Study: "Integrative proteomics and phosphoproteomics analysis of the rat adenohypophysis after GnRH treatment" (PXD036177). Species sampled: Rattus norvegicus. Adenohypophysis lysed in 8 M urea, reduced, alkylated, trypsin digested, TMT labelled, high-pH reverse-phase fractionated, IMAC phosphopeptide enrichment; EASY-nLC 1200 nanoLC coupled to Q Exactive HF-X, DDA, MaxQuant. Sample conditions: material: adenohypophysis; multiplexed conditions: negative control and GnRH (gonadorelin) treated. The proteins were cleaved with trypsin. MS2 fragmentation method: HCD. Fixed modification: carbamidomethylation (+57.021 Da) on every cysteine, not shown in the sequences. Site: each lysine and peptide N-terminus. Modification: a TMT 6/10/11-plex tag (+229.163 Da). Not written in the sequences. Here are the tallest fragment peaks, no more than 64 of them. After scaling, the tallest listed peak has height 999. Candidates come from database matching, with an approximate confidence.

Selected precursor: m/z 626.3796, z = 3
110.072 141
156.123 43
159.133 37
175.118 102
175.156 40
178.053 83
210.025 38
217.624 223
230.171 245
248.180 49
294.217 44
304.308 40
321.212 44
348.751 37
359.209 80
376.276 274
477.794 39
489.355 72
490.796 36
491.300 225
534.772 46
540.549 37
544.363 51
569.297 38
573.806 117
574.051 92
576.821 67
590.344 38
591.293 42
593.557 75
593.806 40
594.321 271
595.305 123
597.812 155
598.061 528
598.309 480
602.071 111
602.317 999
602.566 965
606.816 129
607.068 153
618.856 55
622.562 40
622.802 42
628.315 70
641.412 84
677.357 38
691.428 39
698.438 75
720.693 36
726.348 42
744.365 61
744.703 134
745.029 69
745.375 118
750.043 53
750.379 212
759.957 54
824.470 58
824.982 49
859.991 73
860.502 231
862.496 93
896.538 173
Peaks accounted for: immonium H (110.072), whole tag (230.171), y4^2 (321.212), b1 (359.209), y1 (376.276), b4^2 (491.300), y3 (544.363), b6^2 (590.344), b7^2 (618.856), y4 (641.412), y9^2 (691.428), y5 (698.438), y10^2 (759.957), y7 (896.538)
Peptide matches:
* EHQKPTGPPAK (0.99)
Precursor mass error: +1.6 ppm; Backbone bonds with an ion: 7 of 10; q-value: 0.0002; Neutral mass: 1876.117 Da; Order not fixed by the main ion series: Q3-K4, P5-T6, P9-A10